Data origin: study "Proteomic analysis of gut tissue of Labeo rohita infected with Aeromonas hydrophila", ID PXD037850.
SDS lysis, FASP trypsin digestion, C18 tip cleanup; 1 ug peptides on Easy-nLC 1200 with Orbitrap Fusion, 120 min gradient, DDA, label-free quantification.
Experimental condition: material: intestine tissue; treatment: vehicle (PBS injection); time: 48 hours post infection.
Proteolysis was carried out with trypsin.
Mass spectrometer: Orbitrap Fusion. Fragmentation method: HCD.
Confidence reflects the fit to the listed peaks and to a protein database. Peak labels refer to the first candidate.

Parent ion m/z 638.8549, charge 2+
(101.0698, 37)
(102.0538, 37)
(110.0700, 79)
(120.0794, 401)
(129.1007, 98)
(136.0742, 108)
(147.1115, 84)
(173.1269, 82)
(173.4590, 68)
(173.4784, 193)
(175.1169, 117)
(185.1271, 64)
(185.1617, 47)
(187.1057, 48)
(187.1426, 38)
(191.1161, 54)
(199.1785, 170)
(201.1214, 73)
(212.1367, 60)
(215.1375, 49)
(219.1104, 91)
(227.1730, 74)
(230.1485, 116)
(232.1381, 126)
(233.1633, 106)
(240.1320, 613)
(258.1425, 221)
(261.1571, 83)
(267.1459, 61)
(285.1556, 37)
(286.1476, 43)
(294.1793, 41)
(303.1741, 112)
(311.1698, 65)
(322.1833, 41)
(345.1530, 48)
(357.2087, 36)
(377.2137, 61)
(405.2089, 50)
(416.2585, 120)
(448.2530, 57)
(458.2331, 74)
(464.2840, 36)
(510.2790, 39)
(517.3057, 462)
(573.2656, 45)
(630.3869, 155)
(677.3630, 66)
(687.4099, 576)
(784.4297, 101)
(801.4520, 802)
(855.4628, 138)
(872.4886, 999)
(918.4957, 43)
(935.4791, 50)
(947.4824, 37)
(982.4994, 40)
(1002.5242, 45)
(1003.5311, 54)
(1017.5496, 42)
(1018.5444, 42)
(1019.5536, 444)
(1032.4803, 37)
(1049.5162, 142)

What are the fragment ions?
mz,ion
175.1169,y1
232.1381,y2
303.1741,y3
416.2585,y4
517.3057,y5
630.3869,y6
687.4099,y7
801.4520,y8
872.4886,y9
1019.5536,y10
510.2790,y10 2+
258.1425,b3
405.2089,b4
286.1476,y3-NH3
784.4297,y8-NH3
855.4628,y9-NH3
1002.5242,y10-NH3
240.1320,b3-H2O
458.2331,b5-H2O
573.2656,b6-NH3
230.1485,a3
377.2137,a4
173.1269,SL-CO internal
185.1271,LA internal
187.1426,IT-CO internal
191.1161,FA-CO internal
201.1214,SL internal
215.1375,IT internal
219.1104,FA internal
233.1633,LF-CO internal
261.1571,LF internal
285.1556,NGI internal
120.0794,imm(F)
1003.5311,y10-NH3 13C

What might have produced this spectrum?
GSLFANGITLAGR
Confidence: very strong, 99%

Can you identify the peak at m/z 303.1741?
At m/z 303.1741 the ion is y3, which denotes the last 3 residues (AGR), charge 1+.

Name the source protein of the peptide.
Profilin (H4Q32_026774, A0ABQ8L0B9), residues 125 to 137 (shared; other genes: 1).

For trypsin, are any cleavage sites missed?
The peptide contains none.